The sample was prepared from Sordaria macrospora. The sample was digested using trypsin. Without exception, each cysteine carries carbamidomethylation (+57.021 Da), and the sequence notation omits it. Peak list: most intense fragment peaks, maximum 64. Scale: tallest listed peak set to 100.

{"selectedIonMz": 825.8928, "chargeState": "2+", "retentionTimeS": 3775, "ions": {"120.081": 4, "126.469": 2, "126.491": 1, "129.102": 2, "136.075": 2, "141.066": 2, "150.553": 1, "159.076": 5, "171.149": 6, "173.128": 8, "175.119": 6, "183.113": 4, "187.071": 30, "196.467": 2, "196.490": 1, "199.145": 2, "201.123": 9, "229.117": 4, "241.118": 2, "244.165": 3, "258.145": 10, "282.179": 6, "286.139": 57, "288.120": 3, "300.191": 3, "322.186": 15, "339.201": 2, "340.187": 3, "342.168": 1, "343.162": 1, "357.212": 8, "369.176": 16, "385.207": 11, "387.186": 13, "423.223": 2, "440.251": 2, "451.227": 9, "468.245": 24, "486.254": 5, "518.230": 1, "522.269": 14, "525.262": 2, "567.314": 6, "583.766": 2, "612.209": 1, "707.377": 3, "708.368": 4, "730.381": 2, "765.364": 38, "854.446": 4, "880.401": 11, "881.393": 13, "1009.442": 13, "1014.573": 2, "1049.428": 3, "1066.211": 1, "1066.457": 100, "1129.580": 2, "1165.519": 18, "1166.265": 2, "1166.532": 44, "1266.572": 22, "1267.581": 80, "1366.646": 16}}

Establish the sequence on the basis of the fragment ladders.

A precursor at m/z 825.8928 with charge 2+ means a neutral mass of 1649.771 Da.

y series read C-terminus first; origin at water plus a proton (19.018):
y1 175.119: +156.101 = R
y2 322.186: +147.067 = F
y3 451.227: +129.041 = E
y4 522.269: +71.042 = A
y6 765.364: +243.095 = a gap (could be D + Q, or E + N, or G + W, in either order)
y7 880.401: +115.037 = D
y8 1009.442: +129.041 = E
y9 1066.457: +57.015 = G
y10 1165.519: +99.062 = V
y11 1266.572: +101.053 = T
Whole peptide (MH+) minus the last y ion: 384.21 = a gap, not read here

b-ion ladder, read starting at the N-terminus, from a single proton (1.007):
b? 187.071: +186.064 = a gap (could be W, or A + D, or E + G, in either order)
b? 286.139: +99.068 = V
b? 385.207: +99.068 = V
b? 486.254: +101.047 = T

That gives [186.064 Da]VVTVGED[243.095 Da]AEFR; these steps do not settle the rest.

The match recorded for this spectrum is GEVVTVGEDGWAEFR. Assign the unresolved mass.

186.064 = GE (calculated 186.064)
243.095 = GW (calculated 243.101)
Whole peptide: calculated 1649.769 Da, measured 1649.771.

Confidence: near certain
Ions assigned: 175.119 = y1 +R, 322.186 = y2 +F, 451.227 = y3 +E, 522.269 = y4 +A, 765.364 = y6 +GW, 880.401 = y7 +D, 1009.442 = y8 +E, 1066.457 = y9 +G, 1165.519 = y10 +V, 1266.572 = y11 +T, 187.071 = b2 +GE, 286.139 = b3 +V, 385.207 = b4 +V, 486.254 = b5 +T, 1049.428 = y9-17, 468.245 = b5-18, 567.314 = b6-18, 159.076 = a2, 258.145 = a3, 357.212 = a4, 171.149 = internal-VV-28, 173.128 = internal-VT-28, 183.113 = internal-VT-18, 199.145 = internal-VV, 201.123 = internal-VT, 229.117 = internal-EV, 282.179 = internal-VVT-18, 300.191 = internal-VVT, 387.186 = internal-TVGE, 120.081 = immonium F